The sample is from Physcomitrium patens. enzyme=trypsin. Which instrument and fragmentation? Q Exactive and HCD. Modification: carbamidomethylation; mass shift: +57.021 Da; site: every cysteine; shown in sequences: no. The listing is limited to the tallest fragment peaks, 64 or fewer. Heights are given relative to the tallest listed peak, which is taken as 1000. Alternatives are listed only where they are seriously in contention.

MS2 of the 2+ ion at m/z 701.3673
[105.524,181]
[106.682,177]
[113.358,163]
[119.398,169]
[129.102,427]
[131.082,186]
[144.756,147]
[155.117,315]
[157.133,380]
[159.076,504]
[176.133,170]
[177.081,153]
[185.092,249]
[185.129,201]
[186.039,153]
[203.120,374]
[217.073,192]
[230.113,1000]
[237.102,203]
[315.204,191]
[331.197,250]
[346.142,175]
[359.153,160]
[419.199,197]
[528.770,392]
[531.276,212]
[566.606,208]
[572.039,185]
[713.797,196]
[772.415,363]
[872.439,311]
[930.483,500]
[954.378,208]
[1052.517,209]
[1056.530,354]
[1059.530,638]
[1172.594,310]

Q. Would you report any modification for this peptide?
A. None to report.

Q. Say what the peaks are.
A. y1-H2O (129.102), a2 (131.082), b2 (159.076), b3 (230.113), y3 (331.197), int(ESAA) (359.153), y5 (531.276), y8 (772.415), y10 (930.483), y11 (1059.530)

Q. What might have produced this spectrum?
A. SAAIESAAAVAESPK 0.99

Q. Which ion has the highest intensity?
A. For m/z 230.113, the assignment is b3: the first 3 residues (SAA), charge 1+.

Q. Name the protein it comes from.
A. 3-oxoacyl-[acyl-carrier-protein] reductase (LOC112295544, A0A2K1J1R5), residues 69 to 83.

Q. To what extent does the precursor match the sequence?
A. The expected m/z is 701.3646, making the error +3.8 ppm.